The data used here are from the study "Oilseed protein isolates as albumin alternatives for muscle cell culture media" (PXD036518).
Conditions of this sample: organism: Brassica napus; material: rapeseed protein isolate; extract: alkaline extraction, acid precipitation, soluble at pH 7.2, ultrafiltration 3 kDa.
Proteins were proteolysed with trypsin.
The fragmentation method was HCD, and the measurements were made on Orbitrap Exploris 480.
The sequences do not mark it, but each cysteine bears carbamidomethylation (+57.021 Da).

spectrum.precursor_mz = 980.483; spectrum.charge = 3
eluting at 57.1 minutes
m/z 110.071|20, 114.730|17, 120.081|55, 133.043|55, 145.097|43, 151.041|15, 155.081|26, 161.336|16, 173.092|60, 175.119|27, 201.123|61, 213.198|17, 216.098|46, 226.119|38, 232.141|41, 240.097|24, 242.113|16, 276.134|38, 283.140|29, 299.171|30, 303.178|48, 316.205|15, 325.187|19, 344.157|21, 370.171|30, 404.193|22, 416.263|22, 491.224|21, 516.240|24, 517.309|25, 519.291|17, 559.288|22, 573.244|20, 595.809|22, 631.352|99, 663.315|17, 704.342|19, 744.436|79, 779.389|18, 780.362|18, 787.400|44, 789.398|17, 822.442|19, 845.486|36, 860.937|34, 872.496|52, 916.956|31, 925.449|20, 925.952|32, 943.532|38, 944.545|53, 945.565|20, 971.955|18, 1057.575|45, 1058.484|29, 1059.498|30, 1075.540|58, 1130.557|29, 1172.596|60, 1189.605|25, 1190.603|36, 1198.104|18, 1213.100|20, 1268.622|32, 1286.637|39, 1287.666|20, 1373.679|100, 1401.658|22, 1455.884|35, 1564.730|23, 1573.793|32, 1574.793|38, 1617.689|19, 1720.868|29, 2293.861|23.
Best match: ATSQQFQWIEFK[Lactyl]SNDNAQINTLAGR
Conf.: favoured
Other contenders: none in contention
Measured neutral mass: 2938.427 Da
Peak identities:
- immonium F, 120.08
- a2, 145.10
- b2-H2O, 155.08
- b2, 173.09
- y1, 175.12
- int(SQ), 216.10
- y2, 232.14
- b3-H2O, 242.11
- int(QF), 276.13
- y3, 303.18
- int(SQQ), 344.16
- b4-H2O, 370.17
- int(QQF), 404.19
- y4, 416.26
- int(SQQF), 491.22
- b5, 516.24
- y5, 517.31
- y6, 631.35
- b6, 663.32
- y7, 744.44
- y14(2+), 787.40
- y15(2+), 860.94
- y8, 872.50
- y16(2+), 925.45
- y16(2+) isotope, 925.95
- y9, 943.53
- y10, 1057.58
- y19-NH3(2+), 1130.56
- y11, 1172.60
- y12, 1286.64
- y13, 1373.68
- y14, 1573.79
- y14 isotope, 1574.79
- y15, 1720.87